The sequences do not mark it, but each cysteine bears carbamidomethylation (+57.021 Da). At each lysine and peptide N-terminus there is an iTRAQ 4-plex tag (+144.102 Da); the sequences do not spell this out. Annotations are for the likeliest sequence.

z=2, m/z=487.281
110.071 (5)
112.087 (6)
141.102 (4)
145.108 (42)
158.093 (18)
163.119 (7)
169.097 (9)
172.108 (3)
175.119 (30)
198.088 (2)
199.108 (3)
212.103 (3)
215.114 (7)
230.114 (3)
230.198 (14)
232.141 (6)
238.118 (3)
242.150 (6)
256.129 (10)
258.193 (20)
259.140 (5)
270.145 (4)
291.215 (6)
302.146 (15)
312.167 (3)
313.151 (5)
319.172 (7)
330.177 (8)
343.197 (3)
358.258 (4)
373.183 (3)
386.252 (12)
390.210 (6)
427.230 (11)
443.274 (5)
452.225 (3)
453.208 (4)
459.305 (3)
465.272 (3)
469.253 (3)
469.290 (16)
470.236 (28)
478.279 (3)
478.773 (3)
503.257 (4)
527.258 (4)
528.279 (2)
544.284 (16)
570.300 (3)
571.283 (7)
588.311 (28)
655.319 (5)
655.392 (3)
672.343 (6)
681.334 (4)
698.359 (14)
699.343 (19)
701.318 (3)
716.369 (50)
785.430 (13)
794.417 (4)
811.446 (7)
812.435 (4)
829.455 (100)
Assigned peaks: 175.12 y1 | 232.14 y2 | 319.17 y3 | 390.21 y4 | 588.31 y6 | 716.37 y7 | 258.19 b1 | 386.25 b2 | 655.39 b5 | 158.09 y1-NH3 | 215.11 y2-NH3 | 302.15 y3-NH3 | 373.18 y4-NH3 | 469.25 y5-H2O | 470.24 y5-NH3 | 570.30 y6-H2O | 571.28 y6-NH3 | 698.36 y7-H2O | 699.34 y7-NH3 | 469.29 b3-H2O | 230.20 a1 | 358.26 a2 | 459.31 a3 | 478.28 precursor-H2O(2+) | 478.77 precursor-NH3(2+) | 141.10 int. PA-CO | 169.10 int. PA | 199.11 int. TP | 212.10 int. QT-H2O | 230.11 int. QT | 238.12 int. PAS-H2O | 256.13 int. PAS | 270.15 int. TPA | 313.15 int. PASG | 112.09 imm. R-NH3 | 145.11 whole tag
Assignment: LQTPASGR (confidence 99%)
Mods: only the fixed ones
Calculated mass: 972.5474 Da
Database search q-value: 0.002
From protein: Peroxiredoxin-like 2A (Prxl2a, Q9CYH2)
Location: 210-217
Species: Mus musculus
Measured neutral mass: 972.547 Da
Residues the ladder does not order: T3-P4

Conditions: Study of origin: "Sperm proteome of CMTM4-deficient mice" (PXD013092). The sample was sourced from Mus musculus. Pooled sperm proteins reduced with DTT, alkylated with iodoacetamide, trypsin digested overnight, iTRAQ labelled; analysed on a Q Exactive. Experimental condition: material: sperm; itraq mix: Cmtm4 knockout and wild type. The protein sample was treated with trypsin for digestion. Spectra from Q Exactive.